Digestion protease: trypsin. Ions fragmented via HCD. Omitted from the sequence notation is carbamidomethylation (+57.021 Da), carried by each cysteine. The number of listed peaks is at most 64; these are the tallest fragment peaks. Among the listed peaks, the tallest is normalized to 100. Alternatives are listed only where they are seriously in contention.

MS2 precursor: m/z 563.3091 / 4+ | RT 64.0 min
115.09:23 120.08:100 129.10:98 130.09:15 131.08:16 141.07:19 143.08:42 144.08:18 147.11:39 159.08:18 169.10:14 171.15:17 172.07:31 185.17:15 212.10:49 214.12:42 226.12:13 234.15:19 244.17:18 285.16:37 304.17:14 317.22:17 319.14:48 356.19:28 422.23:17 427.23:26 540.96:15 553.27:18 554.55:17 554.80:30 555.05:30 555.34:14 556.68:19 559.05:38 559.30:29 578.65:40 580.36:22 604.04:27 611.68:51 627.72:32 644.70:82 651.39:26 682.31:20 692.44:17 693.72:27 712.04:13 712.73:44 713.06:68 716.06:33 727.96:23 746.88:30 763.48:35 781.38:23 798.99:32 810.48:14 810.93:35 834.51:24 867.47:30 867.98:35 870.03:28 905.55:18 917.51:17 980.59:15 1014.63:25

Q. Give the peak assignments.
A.
147.11,y1
234.15,y2
422.23,y4
553.27,y5
682.31,y6
781.38,y7
746.88,y13^2
810.93,y14^2
540.96,y14^3
867.47,y15^2
578.65,y15^3
611.68,y16^3
644.70,y17^3
693.72,y18^3
712.73,y19^3
172.07,b2
319.14,b3
129.10,y1-H2O
130.09,y1-NH3
144.08,a2
559.05,prec-NH3^4
304.17,internal GFV
120.08,imm. F
559.30,prec-NH3^4 iso1
713.06,y19^3 iso1
867.98,y15^2 iso1

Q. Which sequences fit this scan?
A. NGFVVLKGRPCKIVEMSTSK, probability 99%

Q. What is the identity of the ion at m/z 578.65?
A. The m/z 578.65 peak is y15^3, meaning the last 15 residues (LKGRPCKIVEMSTSK), charge 3+.

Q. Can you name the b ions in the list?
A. b2 and b3.